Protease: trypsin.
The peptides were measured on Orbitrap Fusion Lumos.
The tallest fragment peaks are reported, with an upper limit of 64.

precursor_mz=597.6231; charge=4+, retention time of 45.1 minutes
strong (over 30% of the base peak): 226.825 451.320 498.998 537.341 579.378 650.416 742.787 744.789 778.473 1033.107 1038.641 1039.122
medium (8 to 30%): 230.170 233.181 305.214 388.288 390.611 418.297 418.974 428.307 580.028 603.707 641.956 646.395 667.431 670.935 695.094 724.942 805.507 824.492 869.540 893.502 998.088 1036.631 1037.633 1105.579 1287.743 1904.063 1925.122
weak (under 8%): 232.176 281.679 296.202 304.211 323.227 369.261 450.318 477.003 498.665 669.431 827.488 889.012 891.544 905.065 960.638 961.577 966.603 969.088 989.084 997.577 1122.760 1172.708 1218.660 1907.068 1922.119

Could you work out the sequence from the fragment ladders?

The precursor appears at m/z 597.6231 with charge 4+; its neutral mass is 2386.463 Da.

y ladder, read from the C-terminal end, beginning with water plus a proton (19.018):
y1 451.320: +432.302 = K(+304.21)
y2 579.378: +128.058 = Q
y3 650.416: +71.038 = A
y4 778.473: +128.057 = Q
y5 893.502: +115.029 = D
y7 1105.579: +212.077 = a gap, perhaps D + P
y8 1218.660: +113.081 = L/I
From the last y ion to the intact peptide (MH+): 1168.81 = a gap consistent with K(+304.21) + K(+304.21), after taking off the terminal +304.21

That gives [1168.81 Da]L[212.077 Da]DQAQK(+304.21); these steps do not settle the rest. Leu and Ile weigh the same, so both are written L.

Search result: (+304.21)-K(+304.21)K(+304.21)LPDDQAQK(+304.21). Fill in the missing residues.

(+304.21)-K(+304.21)K(+304.21) weighs 1168.811, for the gap of 1168.81.
PD weighs 212.080, for the gap of 212.077.
Its calculated mass is 2386.469 Da, and the precursor gives 2386.463.

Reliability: high
Fragment annotation:
* 451.320 = y1
* 579.378 = y2
* 650.416 = y3
* 778.473 = y4
* 893.502 = y5
* 1105.579 = y7
* 1218.660 = y8
* 369.261 = b1^2
* 390.611 = b2^3
* 641.956 = b3^2
* 428.307 = b3^3
* 498.998 = b5^3
* 805.507 = b6^2
* 537.341 = b6^3
* 869.540 = b7^2
* 580.028 = b7^3
* 905.065 = b8^2
* 603.707 = b8^3
* 969.088 = b9^2
* 646.395 = b9^3
* 281.679 = y2-NH3^2
* 305.214 = whole tag